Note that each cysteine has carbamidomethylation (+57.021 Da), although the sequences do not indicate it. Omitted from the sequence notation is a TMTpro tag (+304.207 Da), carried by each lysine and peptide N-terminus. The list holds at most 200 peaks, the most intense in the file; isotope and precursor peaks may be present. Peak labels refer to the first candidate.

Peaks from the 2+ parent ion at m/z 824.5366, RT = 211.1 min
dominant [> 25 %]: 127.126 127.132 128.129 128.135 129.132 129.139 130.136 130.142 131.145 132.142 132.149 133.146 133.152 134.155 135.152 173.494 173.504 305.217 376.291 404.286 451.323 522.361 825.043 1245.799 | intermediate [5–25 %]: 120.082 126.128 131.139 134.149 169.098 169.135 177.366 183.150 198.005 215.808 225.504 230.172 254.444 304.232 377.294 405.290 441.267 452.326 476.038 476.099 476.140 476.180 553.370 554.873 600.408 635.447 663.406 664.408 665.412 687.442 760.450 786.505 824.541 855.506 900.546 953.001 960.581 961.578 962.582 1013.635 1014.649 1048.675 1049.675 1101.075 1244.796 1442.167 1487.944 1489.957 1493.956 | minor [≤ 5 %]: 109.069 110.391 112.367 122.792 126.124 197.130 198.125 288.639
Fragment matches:
- 126.124: reporter ion
- 126.128: reporter ion
- 127.126: reporter ion
- 127.132: reporter ion
- 128.129: reporter ion
- 128.135: reporter ion
- 129.132: reporter ion
- 129.139: reporter ion
- 130.136: reporter ion
- 130.142: reporter ion
- 131.139: reporter ion
- 131.145: reporter ion
- 132.142: reporter ion
- 132.149: reporter ion
- 133.146: reporter ion
- 133.152: reporter ion
- 134.149: reporter ion
- 134.155: reporter ion
- 135.152: reporter ion
- 305.217: intact tag
- 376.291: a1
- 377.294: a1 M+1
- 404.286: b1
- 405.290: b1 M+1
- 451.323: y1
- 452.326: y1 M+1
- 522.361: y2
- 600.408: b3
- 635.447: y3
- 687.442: b4
- 786.505: b5
- 824.541: precursor++
- 825.043: precursor++ M+1
- 900.546: b6
- 1013.635: b7
- 1048.675: y7
- 1049.675: y7 M+1
- 1244.796: y9
Peptide candidates:
1. VPVSVNLLAK (0.99)
Modifications: only the fixed ones; Theoretical neutral mass: 1647.0580 Da; Matched intensity: 68%; Bond coverage: 8 of 9; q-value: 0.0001; Order not fixed by the main ion series: P2-V3

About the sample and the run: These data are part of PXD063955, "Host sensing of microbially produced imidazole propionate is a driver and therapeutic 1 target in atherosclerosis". The sample was obtained from Mus musculus. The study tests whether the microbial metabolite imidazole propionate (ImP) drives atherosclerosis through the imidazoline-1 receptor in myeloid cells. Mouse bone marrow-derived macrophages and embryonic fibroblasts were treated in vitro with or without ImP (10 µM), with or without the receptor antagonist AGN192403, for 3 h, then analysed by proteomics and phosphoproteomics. enzyme=trypsin. Fragmentation: HCD; instrument: Orbitrap Fusion.